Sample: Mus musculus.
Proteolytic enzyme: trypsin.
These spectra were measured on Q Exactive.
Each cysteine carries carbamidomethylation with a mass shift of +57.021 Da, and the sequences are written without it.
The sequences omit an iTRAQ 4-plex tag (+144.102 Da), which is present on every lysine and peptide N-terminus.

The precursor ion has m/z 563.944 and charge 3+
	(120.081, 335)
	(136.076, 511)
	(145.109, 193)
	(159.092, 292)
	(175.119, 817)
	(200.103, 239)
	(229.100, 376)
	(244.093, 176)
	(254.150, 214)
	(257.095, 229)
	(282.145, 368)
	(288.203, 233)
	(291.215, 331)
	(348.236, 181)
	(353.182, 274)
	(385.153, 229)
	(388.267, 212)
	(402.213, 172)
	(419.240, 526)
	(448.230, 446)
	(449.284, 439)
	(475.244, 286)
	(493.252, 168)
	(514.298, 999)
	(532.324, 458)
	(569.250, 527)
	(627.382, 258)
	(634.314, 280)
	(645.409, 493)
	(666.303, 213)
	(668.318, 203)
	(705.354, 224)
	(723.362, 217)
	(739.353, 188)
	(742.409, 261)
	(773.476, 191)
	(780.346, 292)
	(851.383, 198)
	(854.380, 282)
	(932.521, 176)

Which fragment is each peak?
imm. F 120.08, imm. Y 136.08, tag ion 145.11, y1 175.12, y4 569.25, b4-H2O 634.31, y5 668.32, b5-H2O 705.35, b5 723.36, y6 739.35, y7 854.38

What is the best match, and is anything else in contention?
CIFSAIDAVYCAR
Estimated probability: 99%
Runners-up: none in contention